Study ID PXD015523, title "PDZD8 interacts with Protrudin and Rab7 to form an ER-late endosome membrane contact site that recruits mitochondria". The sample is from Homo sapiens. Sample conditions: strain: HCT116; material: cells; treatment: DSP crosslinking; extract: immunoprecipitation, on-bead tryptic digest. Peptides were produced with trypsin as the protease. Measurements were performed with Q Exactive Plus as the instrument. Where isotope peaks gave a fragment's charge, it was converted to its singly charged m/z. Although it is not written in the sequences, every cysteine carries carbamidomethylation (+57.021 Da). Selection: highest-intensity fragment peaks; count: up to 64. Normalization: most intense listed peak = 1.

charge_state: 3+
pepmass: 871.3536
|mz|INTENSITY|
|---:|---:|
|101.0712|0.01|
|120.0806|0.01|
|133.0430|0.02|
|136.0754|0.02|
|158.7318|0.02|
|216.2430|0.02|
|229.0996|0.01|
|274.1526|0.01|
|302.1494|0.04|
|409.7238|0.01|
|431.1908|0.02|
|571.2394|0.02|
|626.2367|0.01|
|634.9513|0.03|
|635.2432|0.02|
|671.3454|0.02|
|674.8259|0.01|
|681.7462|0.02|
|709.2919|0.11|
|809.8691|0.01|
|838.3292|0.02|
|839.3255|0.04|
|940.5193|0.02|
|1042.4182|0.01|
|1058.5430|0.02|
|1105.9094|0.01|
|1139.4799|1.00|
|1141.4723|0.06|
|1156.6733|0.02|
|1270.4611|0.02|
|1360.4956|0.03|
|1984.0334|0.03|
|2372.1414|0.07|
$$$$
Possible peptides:
1. QTGDFTFECNCLPGFEGSTCER | 60%
2. another sequence or form | 40%
Precursor neutral mass: 2611.039 Da
Annotation: y10 at 1139.4799, y6 at 709.2919, PGF internal at 302.1494, b11 at 1360.4956, imm C(cam) at 133.0430, y7 at 838.3292, y5-NH3 at 635.2432, PGFE internal at 431.1908, a1 at 101.0712, imm F at 120.0806, y9 at 1042.4182